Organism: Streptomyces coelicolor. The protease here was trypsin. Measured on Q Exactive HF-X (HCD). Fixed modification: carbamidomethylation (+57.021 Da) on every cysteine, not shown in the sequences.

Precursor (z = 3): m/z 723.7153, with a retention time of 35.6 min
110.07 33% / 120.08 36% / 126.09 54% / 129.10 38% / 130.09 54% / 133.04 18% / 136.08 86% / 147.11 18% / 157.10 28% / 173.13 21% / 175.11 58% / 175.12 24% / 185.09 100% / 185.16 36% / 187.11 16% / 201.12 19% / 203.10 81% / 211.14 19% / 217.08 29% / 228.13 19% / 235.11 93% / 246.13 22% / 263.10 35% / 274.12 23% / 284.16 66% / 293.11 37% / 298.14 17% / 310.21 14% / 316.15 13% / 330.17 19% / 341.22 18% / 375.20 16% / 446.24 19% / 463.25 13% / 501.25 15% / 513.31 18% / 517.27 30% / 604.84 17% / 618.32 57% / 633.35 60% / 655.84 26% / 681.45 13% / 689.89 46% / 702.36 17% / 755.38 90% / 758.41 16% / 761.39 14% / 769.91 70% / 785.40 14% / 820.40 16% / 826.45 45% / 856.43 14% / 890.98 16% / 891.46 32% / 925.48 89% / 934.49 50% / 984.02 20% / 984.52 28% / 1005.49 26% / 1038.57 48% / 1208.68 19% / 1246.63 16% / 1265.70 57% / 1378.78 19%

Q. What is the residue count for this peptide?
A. 20 residues long.

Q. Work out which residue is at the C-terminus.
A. R, arginine.

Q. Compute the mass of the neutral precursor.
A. The calculation (m/z − 1.00728) × 3 returns 2168.124 Da.

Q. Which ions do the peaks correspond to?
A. 175.12: y1+, 375.20: y3+, 446.24: y4+, 517.27: y5+, 618.32: y6+, 755.38: y7+, 925.48: y8+, 463.25: y8++, 1038.57: y9+, 1208.68: y11+, 604.84: y11++, 1265.70: y12+, 633.35: y12++, 1378.78: y13+, 689.89: y13++, 769.91: y14++, 826.45: y15++, 890.98: y16++, 934.49: y17++, 984.02: y18++, 203.10: b2+, 761.39: y14-NH3++, 185.09: b2-H2O+, 284.16: b3-H2O+, 175.11: a2+, 173.13: internal TV-CO, 187.11: internal VS, 201.12: internal TV, 217.08: internal SE, 228.13: internal LGG, 246.13: internal LC-CO, 274.12: internal LC, 298.14: internal VSE-H2O, 316.15: internal VSE, 330.17: internal SEL, 341.22: internal LGGL, 110.07: immonium H, 126.09: immonium K(ac)-NH3, 133.04: immonium C(cam), 984.52: y18++ M+1

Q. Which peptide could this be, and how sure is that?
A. TTVSELCLGGLIK[Acetyl]HTAAAER
Chance of being right: 99%

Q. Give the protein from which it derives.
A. DinB family protein (SCO4371, Q9K3X3), residues 53 to 72.

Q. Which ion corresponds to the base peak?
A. m/z 185.09 is identified as b2-H2O+, representing the first 2 residues (TT), charge 1+ after loss of water.

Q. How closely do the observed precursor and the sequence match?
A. Calc. m/z 723.7159, error -0.9 ppm.

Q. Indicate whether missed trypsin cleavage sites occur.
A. The peptide contains none.